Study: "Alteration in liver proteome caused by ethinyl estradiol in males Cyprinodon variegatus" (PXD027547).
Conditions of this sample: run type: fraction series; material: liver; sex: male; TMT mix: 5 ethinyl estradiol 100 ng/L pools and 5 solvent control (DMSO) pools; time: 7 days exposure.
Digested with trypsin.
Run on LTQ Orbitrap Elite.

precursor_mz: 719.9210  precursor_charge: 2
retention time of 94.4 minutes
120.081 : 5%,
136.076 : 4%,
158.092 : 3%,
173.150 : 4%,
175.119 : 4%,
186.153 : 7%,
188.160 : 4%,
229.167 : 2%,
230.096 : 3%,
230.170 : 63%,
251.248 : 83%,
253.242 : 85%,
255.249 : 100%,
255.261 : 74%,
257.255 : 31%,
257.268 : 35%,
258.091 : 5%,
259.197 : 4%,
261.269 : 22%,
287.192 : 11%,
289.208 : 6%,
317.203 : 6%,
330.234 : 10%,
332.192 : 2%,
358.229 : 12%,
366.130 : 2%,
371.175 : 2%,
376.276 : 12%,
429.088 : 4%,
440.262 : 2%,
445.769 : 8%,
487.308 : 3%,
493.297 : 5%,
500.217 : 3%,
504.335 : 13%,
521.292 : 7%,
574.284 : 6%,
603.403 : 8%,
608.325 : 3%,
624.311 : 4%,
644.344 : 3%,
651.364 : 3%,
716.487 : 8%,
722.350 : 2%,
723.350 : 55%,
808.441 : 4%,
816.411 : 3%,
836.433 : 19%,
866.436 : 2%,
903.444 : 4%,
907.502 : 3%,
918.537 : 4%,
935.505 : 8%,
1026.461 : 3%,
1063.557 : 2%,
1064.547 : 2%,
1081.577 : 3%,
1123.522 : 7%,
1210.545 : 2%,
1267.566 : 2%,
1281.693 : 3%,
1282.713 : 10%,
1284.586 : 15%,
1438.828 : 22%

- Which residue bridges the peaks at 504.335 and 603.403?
  Spacing 99.068 -> valine (V), residue mass 99.068.

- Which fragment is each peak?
  230.170 whole tag, 723.350 b5, 1438.828 precursor, 836.433 b6, 504.335 y2, 358.229 b2, 376.276 y1, 287.192 b1, 330.234 a2, 716.487 y4, 935.505 b7, 603.403 y3, 521.292 b3, 493.297 a3, 808.441 a6, 259.197 a1, 136.076 immonium Y, 608.325 b4, 487.308 y2-NH3, 366.130 internal YSD, 1063.557 b8

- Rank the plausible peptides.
    (+229.16)-GAYSDLVQK(+229.16) (confident)

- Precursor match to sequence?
  Calculated m/z: 719.9189; error: +2.9 ppm.